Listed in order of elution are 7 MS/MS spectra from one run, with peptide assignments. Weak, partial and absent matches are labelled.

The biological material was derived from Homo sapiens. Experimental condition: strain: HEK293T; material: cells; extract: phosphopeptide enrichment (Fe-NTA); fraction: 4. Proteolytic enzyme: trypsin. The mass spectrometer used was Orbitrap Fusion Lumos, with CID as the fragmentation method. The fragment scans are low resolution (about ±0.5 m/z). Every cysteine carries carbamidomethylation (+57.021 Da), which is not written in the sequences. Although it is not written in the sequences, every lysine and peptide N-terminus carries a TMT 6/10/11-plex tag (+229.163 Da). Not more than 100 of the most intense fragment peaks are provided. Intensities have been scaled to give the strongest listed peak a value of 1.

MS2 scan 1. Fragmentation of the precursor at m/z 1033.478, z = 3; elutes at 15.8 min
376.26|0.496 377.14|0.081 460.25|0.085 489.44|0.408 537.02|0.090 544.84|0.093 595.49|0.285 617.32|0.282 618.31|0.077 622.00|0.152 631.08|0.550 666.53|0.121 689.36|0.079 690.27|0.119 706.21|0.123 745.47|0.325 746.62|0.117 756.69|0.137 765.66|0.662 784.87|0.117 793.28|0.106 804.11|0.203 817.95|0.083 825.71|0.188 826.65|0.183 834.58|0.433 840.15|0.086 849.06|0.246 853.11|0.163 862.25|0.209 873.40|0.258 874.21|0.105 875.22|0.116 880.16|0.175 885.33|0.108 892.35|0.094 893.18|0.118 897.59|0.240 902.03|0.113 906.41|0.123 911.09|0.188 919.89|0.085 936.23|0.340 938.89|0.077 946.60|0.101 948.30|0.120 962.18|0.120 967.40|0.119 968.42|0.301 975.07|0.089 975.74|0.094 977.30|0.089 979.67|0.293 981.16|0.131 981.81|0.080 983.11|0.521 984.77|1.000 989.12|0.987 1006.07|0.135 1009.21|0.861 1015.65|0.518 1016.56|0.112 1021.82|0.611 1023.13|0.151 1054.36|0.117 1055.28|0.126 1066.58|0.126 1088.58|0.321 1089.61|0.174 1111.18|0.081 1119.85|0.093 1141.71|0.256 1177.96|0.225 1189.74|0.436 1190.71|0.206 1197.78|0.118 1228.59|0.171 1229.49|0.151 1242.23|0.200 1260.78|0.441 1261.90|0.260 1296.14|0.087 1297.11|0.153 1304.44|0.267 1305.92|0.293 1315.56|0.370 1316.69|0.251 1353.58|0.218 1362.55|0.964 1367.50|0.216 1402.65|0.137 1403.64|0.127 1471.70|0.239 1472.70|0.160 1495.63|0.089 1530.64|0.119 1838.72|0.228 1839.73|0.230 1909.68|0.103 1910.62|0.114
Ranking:
1. M[Oxidation]AEESSSSSSSSS[Phospho]PTAATSQQQQLK | 0.90
Cleavages seen: 18 of 24
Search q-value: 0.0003
Protein: Cullin-4B (CUL4B, Q13620)
Location: 134-158
Observed mass: 3097.412 Da
Fragment annotation: 376.26: y1, 489.44: y2, 544.84: y7(2+), 595.49: y8(2+), 617.32: y3, 618.31: y3 iso1, 631.08: y9(2+), 666.53: y10(2+), 689.36: b4-17, 706.21: b4, 745.47: y4, 746.62: y4 iso1, 765.66: y12(2+), 784.87: b14-98(2+), 793.28: b5, 849.06: y13(2+), 873.40: y5, 874.21: y5 iso1, 892.35: y14(2+), 906.41: b17-98(2+), 911.09: b16-18(2+), 919.89: b16(2+), 936.23: y15(2+), 946.60: b17-18(2+), 967.40: b7, 979.67: y16(2+), 1006.07: b18(2+), 1023.13: y17(2+), 1054.36: b8, 1066.58: y18(2+), 1088.58: y7, 1089.61: y7 iso1, 1177.96: b21(2+), 1189.74: y8, 1190.71: y8 iso1, 1228.59: b10, 1229.49: b10 iso1, 1260.78: y9, 1305.92: b23(2+), 1315.56: b11, 1316.69: b11 iso1, 1362.55: b24(2+), 1402.65: b12, 1403.64: b12 iso1, 1471.70: b13-98, 1472.70: b13-98 iso1, 1838.72: b16, 1839.73: b16 iso1, 1909.68: b17, 1910.62: b17 iso1

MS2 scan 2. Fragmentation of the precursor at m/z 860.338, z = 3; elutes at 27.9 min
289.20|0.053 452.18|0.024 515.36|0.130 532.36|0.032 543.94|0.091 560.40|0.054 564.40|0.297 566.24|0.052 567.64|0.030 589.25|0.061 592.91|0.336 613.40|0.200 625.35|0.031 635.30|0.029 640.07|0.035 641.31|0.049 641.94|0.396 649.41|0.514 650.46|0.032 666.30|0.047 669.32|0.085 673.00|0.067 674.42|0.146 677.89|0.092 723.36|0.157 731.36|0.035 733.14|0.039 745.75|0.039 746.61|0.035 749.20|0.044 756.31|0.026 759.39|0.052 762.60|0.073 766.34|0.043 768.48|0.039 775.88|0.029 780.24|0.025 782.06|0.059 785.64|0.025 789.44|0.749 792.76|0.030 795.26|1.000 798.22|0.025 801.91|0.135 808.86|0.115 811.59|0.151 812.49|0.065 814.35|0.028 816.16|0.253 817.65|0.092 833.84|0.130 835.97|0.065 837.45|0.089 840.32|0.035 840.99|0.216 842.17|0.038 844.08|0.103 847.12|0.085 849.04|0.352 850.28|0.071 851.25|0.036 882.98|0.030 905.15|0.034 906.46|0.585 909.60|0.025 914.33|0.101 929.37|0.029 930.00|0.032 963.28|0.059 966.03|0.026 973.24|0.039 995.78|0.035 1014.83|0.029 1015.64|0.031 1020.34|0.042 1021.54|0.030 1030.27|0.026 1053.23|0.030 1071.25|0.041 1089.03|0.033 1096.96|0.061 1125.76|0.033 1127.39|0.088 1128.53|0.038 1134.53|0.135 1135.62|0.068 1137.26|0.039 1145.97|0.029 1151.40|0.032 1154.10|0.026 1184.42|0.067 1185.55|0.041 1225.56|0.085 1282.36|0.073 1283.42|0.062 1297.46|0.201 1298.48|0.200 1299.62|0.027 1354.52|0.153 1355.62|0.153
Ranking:
1. NMGGPYGGGNYGPGGS[Phospho]GGS[Phospho]GGYGGR | 0.99
Cleavages seen: 13 of 24
Protein: Heterogeneous nuclear ribonucleoproteins A2/B1 (HNRNPA2B1, P22626)
Location: 326-350
Observed mass: 2577.992 Da
Fragment annotation: 289.20: y3, 452.18: y4, 564.40: y13-98(2+) or y12(2+), 566.24: y6, 589.25: b4, 592.91: y14-98(2+), 613.40: y13(2+), 635.30: y7-98, 641.94: y14(2+), 649.41: b11(2+), 674.42: y15-98(2+), 677.89: b12(2+), 723.36: y15(2+), 731.36: y16-98(2+), 733.14: y7, 749.20: y9-98, 780.24: y16(2+), 808.86: y17(2+), 817.65: b16-98(2+), 837.45: y18(2+), 847.12: y9, 906.46: b7, 963.28: b8, 973.24: y11-98, 995.78: y21(2+), 1020.34: b9, 1030.27: y12-98, 1071.25: y11, 1096.96: b22-98(2+), 1127.39: y13-98, 1128.53: y13-98 iso1, 1134.53: b10, 1135.62: b10 iso1, 1184.42: y14-98, 1185.55: y14-98 iso1, 1225.56: y13, 1282.36: y14, 1283.42: y14 iso1, 1297.46: b11, 1298.48: b11 iso1, 1354.52: b12, 1355.62: b12 iso1

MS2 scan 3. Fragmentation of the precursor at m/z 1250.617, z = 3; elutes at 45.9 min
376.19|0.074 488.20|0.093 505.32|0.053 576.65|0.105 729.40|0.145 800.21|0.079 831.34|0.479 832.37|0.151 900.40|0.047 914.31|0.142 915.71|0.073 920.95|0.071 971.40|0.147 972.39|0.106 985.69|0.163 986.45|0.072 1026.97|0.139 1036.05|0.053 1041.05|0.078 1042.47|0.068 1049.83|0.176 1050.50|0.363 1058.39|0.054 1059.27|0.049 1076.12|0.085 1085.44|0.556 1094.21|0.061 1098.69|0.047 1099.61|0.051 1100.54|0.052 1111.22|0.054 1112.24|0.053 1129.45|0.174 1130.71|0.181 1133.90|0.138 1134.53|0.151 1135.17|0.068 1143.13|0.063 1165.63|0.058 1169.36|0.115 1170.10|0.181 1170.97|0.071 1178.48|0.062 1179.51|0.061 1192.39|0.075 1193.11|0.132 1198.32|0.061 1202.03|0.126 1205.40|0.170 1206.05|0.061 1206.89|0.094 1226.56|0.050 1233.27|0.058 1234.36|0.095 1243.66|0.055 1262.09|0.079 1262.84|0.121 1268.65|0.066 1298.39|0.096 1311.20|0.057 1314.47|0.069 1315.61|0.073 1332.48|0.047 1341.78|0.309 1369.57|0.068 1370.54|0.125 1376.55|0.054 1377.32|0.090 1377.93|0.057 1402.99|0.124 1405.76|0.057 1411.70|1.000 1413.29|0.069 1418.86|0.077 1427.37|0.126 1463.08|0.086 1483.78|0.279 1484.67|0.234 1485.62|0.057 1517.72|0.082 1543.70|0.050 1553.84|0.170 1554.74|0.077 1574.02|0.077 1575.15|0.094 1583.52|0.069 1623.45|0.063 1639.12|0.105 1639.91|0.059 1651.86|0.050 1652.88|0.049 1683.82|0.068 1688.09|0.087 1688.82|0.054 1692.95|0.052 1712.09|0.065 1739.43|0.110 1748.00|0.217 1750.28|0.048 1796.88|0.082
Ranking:
1. EELQANGSAPAADKEEPAAAGSGAAS[Phospho]PSAAEK | 0.95
Cleavages seen: 14 of 31
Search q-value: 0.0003
Protein: Myristoylated alanine-rich C-kinase substrate (MARCKS, P29966)
Location: 56-87
Observed mass: 3748.829 Da
Fragment annotation: 376.19: y1, 488.20: b2, 505.32: y2, 729.40: b4, 831.34: y6, 832.37: y6 iso1, 900.40: y7-98, 914.31: b6, 971.40: b7 or y8-98, 985.69: b15(2+), 1042.47: y9-98, 1050.50: b16(2+) or y29(3+), 1058.39: b8, 1085.44: y19-98(2+), 1099.61: y10-98, 1129.45: b9, 1133.90: y19(2+) or b18(2+), 1169.36: b19(2+), 1205.40: b20(2+), 1226.56: b10, 1243.66: y12-98, 1262.09: y23-98(2+), 1262.84: y22(2+), 1311.20: y23(2+), 1369.57: y26-98(2+), 1411.70: b26-98(2+), 1418.86: y26(2+), 1483.78: y14 or b13, 1553.84: y16-98, 1575.15: y29(2+), 1639.12: b31-98(2+), 1651.86: y16, 1652.88: y16 iso1, 1688.09: b31(2+)

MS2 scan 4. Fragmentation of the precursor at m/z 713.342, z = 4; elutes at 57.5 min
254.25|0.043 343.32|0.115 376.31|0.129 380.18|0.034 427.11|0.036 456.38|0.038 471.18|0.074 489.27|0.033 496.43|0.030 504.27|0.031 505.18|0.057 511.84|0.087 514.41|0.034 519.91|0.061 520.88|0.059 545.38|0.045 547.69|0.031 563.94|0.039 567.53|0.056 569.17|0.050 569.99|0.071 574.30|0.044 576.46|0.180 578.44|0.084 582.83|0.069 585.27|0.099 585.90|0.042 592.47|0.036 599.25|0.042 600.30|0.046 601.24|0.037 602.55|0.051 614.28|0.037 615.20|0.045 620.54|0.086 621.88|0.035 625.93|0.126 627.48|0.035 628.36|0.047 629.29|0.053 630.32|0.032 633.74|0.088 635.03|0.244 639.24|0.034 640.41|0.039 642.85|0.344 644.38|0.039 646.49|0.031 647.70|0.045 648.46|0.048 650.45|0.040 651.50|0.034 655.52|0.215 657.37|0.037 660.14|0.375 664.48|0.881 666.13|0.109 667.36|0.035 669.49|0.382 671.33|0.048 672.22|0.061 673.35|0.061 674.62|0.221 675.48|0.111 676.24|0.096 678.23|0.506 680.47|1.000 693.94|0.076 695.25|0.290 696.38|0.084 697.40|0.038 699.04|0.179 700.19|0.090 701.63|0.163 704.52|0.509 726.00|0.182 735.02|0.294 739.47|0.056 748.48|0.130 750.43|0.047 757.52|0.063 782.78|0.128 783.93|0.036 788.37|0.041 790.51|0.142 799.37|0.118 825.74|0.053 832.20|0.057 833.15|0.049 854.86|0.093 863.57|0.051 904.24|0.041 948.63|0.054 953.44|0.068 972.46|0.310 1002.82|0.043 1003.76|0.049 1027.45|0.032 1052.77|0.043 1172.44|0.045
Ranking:
1. IPSTENS[Phospho]SQEISVEERT[Phospho]PTK | 0.50
2. IPSTENS[Phospho]SQEIS[Phospho]VEERTPTK | 0.15
3. IPSTENSS[Phospho]QEISVEERT[Phospho]PTK | 0.10
4. IPS[Phospho]TENSSQEISVEERT[Phospho]PTK | 0.05
5. other | 0.20
These differ only in where the modification sits.
Protein: Msx2-interacting protein (SPEN, Q96T58)
Location: 2405-2424
Observed mass: 2849.339 Da
Fragment annotation (top candidate): 343.32: b1, 376.31: y1, 574.30: y3, 585.27: y7(2+), 628.36: b4, 635.03: y8(2+), 642.85: b10-98(2+), 657.37: y4-98, 678.23: y9(2+), 726.00: y10-18(2+), 735.02: y10(2+), 748.48: b11(2+), 757.52: b5, 782.78: b12-18(2+), 790.51: y11-18(2+), 799.37: y11(2+), 863.57: y12(2+), 1027.45: b8-98

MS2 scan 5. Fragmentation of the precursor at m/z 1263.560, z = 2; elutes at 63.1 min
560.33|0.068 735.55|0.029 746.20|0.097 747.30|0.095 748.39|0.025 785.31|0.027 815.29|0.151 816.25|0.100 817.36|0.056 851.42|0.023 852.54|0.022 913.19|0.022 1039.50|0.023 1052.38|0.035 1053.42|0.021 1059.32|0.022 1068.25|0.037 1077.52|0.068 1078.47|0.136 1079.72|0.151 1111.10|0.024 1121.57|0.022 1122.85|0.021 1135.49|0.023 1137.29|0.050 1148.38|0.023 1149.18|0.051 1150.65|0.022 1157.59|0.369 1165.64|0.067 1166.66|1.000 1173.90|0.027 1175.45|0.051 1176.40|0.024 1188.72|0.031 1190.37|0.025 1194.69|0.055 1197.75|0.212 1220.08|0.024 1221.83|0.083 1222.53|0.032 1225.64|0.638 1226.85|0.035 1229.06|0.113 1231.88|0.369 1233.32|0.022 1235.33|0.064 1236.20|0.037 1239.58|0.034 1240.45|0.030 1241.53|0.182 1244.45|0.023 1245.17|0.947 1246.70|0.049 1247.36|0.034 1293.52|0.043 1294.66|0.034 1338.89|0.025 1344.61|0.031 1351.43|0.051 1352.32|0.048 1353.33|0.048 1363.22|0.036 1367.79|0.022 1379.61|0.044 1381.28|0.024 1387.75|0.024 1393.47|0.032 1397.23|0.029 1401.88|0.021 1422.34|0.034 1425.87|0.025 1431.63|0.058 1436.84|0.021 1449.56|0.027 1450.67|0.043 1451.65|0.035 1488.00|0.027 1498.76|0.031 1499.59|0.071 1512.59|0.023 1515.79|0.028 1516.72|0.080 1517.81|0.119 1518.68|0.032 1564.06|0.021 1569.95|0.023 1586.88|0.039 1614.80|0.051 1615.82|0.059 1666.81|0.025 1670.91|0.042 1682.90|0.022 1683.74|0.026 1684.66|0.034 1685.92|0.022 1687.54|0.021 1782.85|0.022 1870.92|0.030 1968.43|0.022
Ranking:
1. SQDADS[Phospho]PGSS[Phospho]GAPENLTFK | 0.40
2. SQDADS[Phospho]PGS[Phospho]SGAPENLTFK | 0.40
3. SQDADS[Phospho]PGSSGAPENLT[Phospho]FK | 0.05
These differ only in where the modification sits.
Protein: Afadin (AFDN, P55196)
Location: 1774-1792
Observed mass: 2525.105 Da
Fragment annotation (top candidate): 560.33: b3, 746.20: b5, 815.29: b6-98, 816.25: b6-98 iso1, 851.42: y5, 913.19: b6, 1039.50: a8, 1077.52: y7, 1351.43: b12-98, 1352.32: b12-98 iso1, 1449.56: b12, 1498.76: y12-18, 1515.79: y13-98, 1516.72: y12, 1682.90: y14-98, 1683.74: y14-98 iso1

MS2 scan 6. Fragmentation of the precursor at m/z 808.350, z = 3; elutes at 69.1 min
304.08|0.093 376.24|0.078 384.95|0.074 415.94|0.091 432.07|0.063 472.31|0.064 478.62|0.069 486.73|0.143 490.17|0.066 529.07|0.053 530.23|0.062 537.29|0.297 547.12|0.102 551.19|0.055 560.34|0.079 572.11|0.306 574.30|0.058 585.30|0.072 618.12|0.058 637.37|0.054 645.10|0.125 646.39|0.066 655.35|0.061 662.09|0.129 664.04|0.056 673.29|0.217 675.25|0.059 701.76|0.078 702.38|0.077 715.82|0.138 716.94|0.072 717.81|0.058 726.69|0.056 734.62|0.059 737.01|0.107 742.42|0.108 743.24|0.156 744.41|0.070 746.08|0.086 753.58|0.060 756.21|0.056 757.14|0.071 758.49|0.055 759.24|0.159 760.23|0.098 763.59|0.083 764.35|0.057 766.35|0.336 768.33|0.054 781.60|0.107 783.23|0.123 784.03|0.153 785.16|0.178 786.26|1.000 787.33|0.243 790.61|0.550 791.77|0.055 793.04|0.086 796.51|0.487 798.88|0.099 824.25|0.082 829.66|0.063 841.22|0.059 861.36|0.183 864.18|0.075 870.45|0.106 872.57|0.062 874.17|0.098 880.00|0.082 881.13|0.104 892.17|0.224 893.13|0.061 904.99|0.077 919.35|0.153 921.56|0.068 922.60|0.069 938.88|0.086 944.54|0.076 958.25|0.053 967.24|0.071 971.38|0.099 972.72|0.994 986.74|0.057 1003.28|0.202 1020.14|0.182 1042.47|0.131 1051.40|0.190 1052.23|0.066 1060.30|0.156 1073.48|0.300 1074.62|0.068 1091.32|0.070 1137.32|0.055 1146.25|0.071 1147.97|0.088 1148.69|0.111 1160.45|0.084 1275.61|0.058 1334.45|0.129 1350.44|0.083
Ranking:
1. DNLTLWTSDQQDDDGGEGNN | 0.99
Cleavages seen: 13 of 19
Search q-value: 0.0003
Protein: 14-3-3 protein gamma (YWHAG, P61981)
Location: 228-247
Observed mass: 2422.028 Da
Fragment annotation: 304.08: y3, 415.94: y4-17, 490.17: y5, 529.07: y6-18, 547.12: y6, 572.11: b3, 645.10: y7-17, 662.09: y7, 673.29: b4, 702.38: b10(2+), 766.35: b11(2+), 768.33: b5-18, 786.26: b5, 787.33: b5 iso1, 824.25: b12(2+), 874.17: y9-18, 892.17: y9, 893.13: y9 iso1, 938.88: b14(2+), 1020.14: y10, 1051.40: b17-18(2+), 1060.30: b17(2+), 1073.48: b7, 1074.62: b7 iso1, 1160.45: b8, 1275.61: b9, 1350.44: y13

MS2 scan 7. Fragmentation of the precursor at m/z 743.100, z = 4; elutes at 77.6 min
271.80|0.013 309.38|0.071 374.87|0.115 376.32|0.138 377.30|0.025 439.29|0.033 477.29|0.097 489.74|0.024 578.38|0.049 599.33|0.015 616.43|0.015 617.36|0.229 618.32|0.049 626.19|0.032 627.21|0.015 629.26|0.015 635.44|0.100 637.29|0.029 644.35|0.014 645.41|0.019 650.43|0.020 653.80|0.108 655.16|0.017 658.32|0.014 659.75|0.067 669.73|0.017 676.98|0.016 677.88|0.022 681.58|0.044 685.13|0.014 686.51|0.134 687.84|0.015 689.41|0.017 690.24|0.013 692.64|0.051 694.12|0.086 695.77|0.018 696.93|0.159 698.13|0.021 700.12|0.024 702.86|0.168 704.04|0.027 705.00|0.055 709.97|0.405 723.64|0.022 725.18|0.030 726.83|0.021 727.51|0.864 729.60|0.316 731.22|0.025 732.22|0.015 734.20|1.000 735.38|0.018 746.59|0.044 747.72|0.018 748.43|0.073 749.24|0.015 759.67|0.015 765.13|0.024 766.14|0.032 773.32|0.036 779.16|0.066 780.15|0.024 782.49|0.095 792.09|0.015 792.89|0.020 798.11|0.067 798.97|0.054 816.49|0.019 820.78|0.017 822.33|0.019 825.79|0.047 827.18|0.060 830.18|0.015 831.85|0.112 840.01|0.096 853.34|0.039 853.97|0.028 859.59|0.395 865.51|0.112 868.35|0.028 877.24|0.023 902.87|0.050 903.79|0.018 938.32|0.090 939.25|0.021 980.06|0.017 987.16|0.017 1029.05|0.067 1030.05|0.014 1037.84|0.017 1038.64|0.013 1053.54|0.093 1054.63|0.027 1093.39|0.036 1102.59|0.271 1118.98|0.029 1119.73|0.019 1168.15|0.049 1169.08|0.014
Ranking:
1. DAPSLEEVEGHVADGS[Phospho]ATEMGTTK | 0.85
2. DAPSLEEVEGHVADGSAT[Phospho]EMGTTK | 0.10
These differ only in where the modification sits.
Cleavages seen: 8 of 23
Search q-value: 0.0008
Protein: Condensin complex subunit 2 (NCAPH, Q15003)
Location: 186-209
Observed mass: 2968.371 Da
Fragment annotation (top candidate): 376.32: y1, 377.30: y1 iso1, 477.29: y2, 578.38: y3, 617.36: y4-18, 618.32: y4-18 iso1, 635.44: y4, 709.97: y18(3+), 748.43: y5-18, 749.24: y5-18 iso1, 782.49: b13(2+), 840.01: b14(2+), 859.59: b15-18(2+), 902.87: b16-98(2+), 938.32: b17-98(2+), 1053.54: b19-98(2+), 1102.59: b19(2+), 1118.98: b20-98(2+), 1168.15: b20(2+)